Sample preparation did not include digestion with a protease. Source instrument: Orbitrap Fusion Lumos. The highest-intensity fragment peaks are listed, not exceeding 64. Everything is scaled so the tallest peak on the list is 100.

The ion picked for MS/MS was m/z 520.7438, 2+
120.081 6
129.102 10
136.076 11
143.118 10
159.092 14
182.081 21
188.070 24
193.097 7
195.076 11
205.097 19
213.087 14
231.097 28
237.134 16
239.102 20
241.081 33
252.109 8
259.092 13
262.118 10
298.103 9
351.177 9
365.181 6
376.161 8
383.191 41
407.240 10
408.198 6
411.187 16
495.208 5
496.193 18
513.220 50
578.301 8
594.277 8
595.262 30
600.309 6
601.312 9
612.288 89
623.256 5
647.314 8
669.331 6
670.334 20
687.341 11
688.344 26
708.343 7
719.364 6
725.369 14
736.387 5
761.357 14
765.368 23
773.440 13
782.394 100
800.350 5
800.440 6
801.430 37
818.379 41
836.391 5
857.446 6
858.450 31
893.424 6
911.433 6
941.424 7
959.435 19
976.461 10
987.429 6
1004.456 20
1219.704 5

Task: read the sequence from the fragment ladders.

The precursor ion at m/z 520.7438 carries charge 2+, so its neutral mass is 1039.473 Da.

The y series is read from the C-terminus and starts from water plus a proton (19.018):
y1 205.097: +186.079 = W
y2 262.118: +57.021 = G
y3 376.161: +114.043 = N
y4 513.220: +137.059 = H
y5 612.288: +99.068 = V
y6 725.369: +113.081 = L/I
y7 782.394: +57.025 = G
y8 911.433: +129.039 = E
What is left from the last y ion to MH+: 129.05 = E

The b ions, taken from the N-terminus, build up from a proton (1.007):
b2 259.092: +258.085 = maybe E + E
b 836.391: +577.299 = an unresolved gap
From the last b ion to the whole peptide (MH+ - H2O): 186.08 = W

The match is EEGLVHNGW (calculated mass 1039.472 Da). The masses do not tell L from I, so that choice is not read from the ladders.

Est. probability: 0.99
Peaks accounted for:
ion	m/z
y_7+	782.39
y_5+	612.29
y_4+	513.22
y_7-NH3++	383.19
b_8-H2O+	818.38
b_2-H2O+	241.08
y_5-NH3+	595.26
a_2+	231.10
y_7-NH3+	765.37
y_1+	205.10
y_4-NH3+	496.19
int. VH	237.13
b_4-H2O+	411.19
y_6+	725.37
b_7-H2O+	761.36
immonium W	159.09
b_2+	259.09
y_2+	262.12
int. GLVH	407.24
int. VHN	351.18
b_3-H2O+	298.10
b_6-H2O+	647.31
int. HN	252.11
y_3+	376.16
y_6-NH3+	708.34
y_8+	911.43
int. VHNG	408.20
y_8-H2O+	893.42
b_8+	836.39
y_4-H2O+	495.21